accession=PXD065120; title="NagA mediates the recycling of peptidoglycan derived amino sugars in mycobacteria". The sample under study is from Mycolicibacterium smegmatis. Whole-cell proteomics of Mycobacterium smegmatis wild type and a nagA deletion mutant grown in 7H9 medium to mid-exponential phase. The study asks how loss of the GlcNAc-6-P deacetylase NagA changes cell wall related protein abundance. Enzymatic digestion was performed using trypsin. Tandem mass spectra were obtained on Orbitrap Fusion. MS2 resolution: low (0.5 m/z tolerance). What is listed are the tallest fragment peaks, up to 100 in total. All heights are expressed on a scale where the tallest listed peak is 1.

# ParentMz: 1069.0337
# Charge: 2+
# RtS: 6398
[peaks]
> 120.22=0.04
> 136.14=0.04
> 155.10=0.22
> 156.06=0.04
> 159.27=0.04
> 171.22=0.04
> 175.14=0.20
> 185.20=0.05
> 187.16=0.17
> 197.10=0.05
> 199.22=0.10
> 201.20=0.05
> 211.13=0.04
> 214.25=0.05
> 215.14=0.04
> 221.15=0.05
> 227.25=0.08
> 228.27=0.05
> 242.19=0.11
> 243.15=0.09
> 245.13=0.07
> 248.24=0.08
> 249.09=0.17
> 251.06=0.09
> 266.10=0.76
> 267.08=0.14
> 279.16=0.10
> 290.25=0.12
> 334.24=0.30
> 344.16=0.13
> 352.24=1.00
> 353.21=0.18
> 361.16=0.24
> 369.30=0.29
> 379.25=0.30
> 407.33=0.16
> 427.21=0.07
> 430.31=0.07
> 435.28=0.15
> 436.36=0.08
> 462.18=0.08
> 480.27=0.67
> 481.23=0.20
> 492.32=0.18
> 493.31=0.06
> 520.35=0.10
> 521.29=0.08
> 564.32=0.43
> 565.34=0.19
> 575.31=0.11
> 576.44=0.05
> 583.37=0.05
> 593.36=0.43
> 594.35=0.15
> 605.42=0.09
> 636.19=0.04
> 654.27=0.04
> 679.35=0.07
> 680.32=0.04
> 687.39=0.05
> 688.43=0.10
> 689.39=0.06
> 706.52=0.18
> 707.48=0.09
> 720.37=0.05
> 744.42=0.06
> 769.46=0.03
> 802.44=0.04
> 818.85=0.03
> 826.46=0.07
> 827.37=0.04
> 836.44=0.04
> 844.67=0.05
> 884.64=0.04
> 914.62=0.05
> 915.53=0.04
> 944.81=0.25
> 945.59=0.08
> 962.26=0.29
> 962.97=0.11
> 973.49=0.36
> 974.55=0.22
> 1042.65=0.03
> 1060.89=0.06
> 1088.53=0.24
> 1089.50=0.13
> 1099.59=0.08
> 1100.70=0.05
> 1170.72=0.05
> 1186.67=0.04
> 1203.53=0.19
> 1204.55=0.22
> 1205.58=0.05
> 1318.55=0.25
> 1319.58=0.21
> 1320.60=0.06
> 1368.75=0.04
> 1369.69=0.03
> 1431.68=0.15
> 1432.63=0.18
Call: TIHQLLLDDDFFDEIFR
Posterior probability: 99%
Lower-ranked matches: -
Modifications: none
Chemical formula: C99H145N23O30
Backbone bonds with an ion: 14 of 16
Taxon: Mycolicibacterium smegmatis
Measured neutral mass: 2136.053 Da
Order taken from the database: T1-I2, I15-F16
Peak identities: 120.22 -> F immonium; 175.14 -> y1; 187.16 -> a2; 197.10 -> b2-18; 215.14 -> b2; 334.24 -> b3-18; 352.24 -> b3; 353.21 -> b3 M+1; 435.28 -> y3; 462.18 -> b4-18; 480.27 -> b4; 481.23 -> b4 M+1; 564.32 -> y4; 575.31 -> b5-18; 593.36 -> b5; 594.35 -> b5 M+1; 679.35 -> y5; 688.43 -> b6-18; 706.52 -> b6; 707.48 -> b6 M+1; 802.44 -> b7-17; 826.46 -> y6; 827.37 -> y6 M+1; 962.26 -> y15^2; 973.49 -> y7; 974.55 -> y7 M+1; 1088.53 -> y8; 1089.50 -> y8 M+1; 1203.53 -> y9; 1318.55 -> y10; 1319.58 -> y10 M+1; 1431.68 -> y11